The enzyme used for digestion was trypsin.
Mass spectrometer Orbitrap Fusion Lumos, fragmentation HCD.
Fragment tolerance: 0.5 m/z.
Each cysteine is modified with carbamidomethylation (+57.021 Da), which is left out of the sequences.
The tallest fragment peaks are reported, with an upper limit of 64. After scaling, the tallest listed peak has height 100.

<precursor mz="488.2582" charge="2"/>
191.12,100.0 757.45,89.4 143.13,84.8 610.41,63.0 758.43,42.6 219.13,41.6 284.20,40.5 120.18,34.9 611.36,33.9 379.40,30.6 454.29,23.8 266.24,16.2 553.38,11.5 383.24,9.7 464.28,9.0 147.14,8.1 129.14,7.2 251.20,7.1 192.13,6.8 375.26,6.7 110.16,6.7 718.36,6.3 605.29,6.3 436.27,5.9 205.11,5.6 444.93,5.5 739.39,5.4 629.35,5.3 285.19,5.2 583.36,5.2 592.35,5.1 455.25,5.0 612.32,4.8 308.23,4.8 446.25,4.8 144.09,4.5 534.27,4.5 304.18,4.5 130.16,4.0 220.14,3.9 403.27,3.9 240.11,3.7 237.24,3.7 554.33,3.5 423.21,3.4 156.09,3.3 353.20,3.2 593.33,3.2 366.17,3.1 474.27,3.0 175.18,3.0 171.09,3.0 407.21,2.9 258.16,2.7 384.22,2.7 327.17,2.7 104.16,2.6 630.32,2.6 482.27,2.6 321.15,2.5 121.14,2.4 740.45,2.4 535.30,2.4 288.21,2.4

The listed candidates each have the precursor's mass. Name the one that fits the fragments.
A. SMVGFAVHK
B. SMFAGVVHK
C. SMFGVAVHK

C (SMFGVAVHK).

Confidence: 99%
Assigned peaks:
immonium M 104.16
immonium H 110.16
immonium F 120.18
y1-H2O 129.14
y1 147.14
a2 191.12
b2 219.13
y2-H2O 266.24
y2 284.20
b3 366.17
y7^2 379.40
y3 383.24
y3 13C 384.22
b4 423.21
y4 454.29
y4 13C 455.25
y5 553.38
y5 13C 554.33
y6 610.41
y7 757.45
y7 13C 758.43